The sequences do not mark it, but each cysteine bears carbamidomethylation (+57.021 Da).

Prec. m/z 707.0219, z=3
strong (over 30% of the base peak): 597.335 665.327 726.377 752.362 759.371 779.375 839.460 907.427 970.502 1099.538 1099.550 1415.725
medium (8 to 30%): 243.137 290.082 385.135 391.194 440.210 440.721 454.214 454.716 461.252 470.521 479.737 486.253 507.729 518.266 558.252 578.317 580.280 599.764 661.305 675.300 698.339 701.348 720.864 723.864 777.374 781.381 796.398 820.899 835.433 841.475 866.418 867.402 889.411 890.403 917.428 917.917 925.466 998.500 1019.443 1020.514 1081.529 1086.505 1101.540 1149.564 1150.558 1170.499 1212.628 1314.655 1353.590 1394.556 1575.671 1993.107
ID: ELHVGENQIEMLEAEHLK
Confidence: 99%
Modifications: none | Formula: C91H147N25O31S | Monoisotopic mass: 2118.0416 Da | Backbone bonds with an ion: 10 of 17 | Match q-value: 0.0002 | Protein: Leucine-rich repeat-containing protein 40 (LRRC40, Q9H9A6) | Location: 269-286 | Species: Homo sapiens | Observed mass: 2118.044 Da | Order not shown by the fragments: E1-L2, H3-V4, G5-E6, A14-K18
Fragment assignments: 243.137 is b2 | 454.214 is b8^2 | 461.252 is b4-H2O | 518.266 is b5-H2O | 597.335 is y5 | 665.327 is b6 | 701.348 is parent-NH3^3 | 726.377 is y6 | 779.375 is b7 | 820.899 is y14^2 | 839.460 is y7 | 889.411 is b8-H2O | 890.403 is b8-NH3 | 907.427 is b8 | 970.502 is y8 | 1020.514 is b9 | 1081.529 is y9-H2O | 1099.550 is y9 | 1149.564 is b10 | 1212.628 is y10

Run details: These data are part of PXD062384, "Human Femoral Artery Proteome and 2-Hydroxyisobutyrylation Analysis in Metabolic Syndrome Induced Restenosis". Taxon: Homo sapiens. Enzyme used for proteolysis: trypsin. The peptides were measured on timsTOF Pro. Fragment peaks have been charge-reduced to 1+ wherever their charge could be determined.